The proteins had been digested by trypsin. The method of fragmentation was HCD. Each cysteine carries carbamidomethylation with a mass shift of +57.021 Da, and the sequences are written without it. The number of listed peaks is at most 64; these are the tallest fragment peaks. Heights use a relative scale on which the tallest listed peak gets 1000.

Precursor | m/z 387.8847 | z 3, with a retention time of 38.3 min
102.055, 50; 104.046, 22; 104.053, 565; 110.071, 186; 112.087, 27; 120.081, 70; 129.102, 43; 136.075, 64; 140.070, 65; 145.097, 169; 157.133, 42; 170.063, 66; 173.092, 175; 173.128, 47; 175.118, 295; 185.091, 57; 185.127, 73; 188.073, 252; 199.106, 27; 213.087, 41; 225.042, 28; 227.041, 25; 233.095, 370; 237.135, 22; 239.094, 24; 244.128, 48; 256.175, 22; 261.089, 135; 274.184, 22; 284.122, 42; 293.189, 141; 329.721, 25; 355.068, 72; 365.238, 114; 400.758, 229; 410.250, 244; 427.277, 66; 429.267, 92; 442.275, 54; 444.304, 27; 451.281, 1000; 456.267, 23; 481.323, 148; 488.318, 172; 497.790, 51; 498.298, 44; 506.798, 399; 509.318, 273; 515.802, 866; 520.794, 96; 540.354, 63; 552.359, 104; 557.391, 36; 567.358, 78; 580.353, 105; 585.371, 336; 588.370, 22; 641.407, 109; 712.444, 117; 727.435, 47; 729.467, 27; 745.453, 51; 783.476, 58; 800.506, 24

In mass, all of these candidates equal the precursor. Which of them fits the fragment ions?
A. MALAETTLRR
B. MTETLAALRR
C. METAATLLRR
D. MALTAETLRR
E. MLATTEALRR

C, which is METAATLLRR. Matched b and y ions stand at 3 for A, 6 for B, 11 for C, 3 for D and 3 for E.

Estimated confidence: very strong
Ions assigned: y1 175.118; y3 444.304; y4 557.391; y5^2 329.721; y6 729.467; y6^2 365.238; y7 800.506; y7^2 400.758; y8^2 451.281; y9^2 515.802; b2 261.089; y3-NH3 427.277; y4-NH3 540.354; y5-NH3 641.407; y6-NH3 712.444; y7-NH3 783.476; y8-H2O^2 442.275; y9-H2O^2 506.798; a2 233.095; int TA-CO 145.097; int TA 173.092; int TAA 244.128; immonium E 102.055; immonium M 104.053; immonium R-NH3 112.087